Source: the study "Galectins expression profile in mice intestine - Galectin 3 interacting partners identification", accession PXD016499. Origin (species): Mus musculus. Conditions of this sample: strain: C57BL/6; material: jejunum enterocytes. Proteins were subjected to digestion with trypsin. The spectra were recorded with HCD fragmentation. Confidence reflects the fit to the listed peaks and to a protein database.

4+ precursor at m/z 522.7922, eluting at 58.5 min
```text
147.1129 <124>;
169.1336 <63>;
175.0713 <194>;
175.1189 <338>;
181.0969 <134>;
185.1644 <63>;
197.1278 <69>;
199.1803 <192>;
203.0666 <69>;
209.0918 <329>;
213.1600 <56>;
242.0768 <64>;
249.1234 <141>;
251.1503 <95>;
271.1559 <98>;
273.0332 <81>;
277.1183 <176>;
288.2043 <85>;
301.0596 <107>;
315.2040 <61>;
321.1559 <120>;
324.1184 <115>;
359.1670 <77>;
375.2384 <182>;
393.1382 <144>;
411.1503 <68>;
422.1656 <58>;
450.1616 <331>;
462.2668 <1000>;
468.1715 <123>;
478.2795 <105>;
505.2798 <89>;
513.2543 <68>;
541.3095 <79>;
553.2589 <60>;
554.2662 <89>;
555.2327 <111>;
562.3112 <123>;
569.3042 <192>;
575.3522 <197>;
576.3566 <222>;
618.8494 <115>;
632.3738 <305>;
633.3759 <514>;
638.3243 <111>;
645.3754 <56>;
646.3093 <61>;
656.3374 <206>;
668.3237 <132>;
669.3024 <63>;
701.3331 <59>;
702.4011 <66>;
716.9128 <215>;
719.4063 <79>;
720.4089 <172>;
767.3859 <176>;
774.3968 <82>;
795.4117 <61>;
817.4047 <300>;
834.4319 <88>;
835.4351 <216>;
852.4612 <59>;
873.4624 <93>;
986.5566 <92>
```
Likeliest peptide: DSRPLSPVLHLVKDESPAK
Confidence in the match: confident, 99%
Alternatives: none
PTMs: none
Calculated monoisotopic mass: 2087.1375 Da
Error: +1.0 ppm
Explained intensity: 24%
Bonds covered: 12 of 18
Species: Mus musculus
Observed mass: 2087.140 Da
Matched peaks: 147.11: y1; 315.20: y3; 646.31: y6; 774.40: y7; 873.46: y8; 986.56: y9; 562.31: y10++; 618.85: y11++; 716.91: y13++; 478.28: y13+++; 203.07: b2; 359.17: b3; 569.30: b5; 656.34: b6; 852.46: b8; 638.32: b6-H2O; 835.44: b8-NH3; 175.07: a2; 541.31: a5